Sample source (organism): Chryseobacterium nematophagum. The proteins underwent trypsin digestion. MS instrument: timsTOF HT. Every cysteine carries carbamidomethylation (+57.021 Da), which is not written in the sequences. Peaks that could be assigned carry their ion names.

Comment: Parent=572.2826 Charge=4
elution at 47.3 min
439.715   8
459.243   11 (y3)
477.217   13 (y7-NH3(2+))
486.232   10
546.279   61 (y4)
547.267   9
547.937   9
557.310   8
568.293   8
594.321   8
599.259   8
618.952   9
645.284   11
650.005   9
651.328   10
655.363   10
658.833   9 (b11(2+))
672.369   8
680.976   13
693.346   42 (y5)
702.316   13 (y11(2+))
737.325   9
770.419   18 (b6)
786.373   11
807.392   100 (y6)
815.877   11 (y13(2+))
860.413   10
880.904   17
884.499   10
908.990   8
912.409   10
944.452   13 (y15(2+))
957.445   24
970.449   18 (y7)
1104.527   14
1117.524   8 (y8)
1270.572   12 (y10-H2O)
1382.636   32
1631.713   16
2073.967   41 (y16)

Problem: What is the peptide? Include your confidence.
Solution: LVWKENIDGNFYNFSFHR
Assignment confidence: 0.99

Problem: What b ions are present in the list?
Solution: b6 and b11.

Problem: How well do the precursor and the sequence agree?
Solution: Theoretical m/z = 572.2827, thus error = -0.2 ppm.